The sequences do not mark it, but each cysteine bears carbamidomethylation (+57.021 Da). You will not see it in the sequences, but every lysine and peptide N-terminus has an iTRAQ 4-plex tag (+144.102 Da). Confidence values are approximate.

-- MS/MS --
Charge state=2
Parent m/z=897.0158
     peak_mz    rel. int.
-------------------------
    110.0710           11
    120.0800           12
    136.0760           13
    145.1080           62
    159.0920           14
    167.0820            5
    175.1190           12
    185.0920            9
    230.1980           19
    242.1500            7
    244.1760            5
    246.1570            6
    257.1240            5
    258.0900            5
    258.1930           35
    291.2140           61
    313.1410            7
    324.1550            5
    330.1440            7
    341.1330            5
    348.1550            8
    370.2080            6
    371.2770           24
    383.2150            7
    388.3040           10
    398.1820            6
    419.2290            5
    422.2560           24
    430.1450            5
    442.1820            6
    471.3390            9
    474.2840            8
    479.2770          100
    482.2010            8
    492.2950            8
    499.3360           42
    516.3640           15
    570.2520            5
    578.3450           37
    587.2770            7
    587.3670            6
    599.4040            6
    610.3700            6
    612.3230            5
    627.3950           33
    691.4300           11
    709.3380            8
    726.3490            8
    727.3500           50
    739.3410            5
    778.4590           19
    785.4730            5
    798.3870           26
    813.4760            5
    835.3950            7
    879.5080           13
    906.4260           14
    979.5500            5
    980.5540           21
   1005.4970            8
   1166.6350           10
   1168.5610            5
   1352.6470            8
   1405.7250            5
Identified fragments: 291.2140 = y1 +K, 422.2560 = y2 +M, 479.2770 = y3 +G, 578.3450 = y4 +V, 691.4300 = y5 +L, 778.4590 = y6 +S, 879.5080 = y7 +T, 980.5540 = y8 +T, 1166.6350 = y9 +W, 258.1930 = b1 +I, 371.2770 = b2 +L, 499.3360 = b3 +Q, 627.3950 = b4 +Q, 813.4760 = b5 +W, 1405.7250 = y11-NH3, 610.3700 = b4-NH3, 230.1980 = a1, 471.3390 = a3, 785.4730 = a5, 242.1500 = internal LQ, 257.1240 = internal QQ, 370.2080 = internal LQQ, 159.0920 = imm(W), 145.1080 = whole tag
Call: ILQQWTTSLVGMK
Match probability: 99%
Modifications: only the fixed ones | Elemental formula: C76[13C]6H137N19[15N]2O21S | Monoisotopic mass: 1792.0161 Da | Backbone bonds with an ion: 12 of 12 | Protein's organism: Mus musculus | Order taken from the database: none

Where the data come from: Taxon: Mus musculus. Pooled sperm proteins reduced with DTT, alkylated with iodoacetamide, trypsin digested overnight, iTRAQ labelled; analysed on a Q Exactive. Peptides were produced with trypsin as the protease. Spectra were acquired on Q Exactive.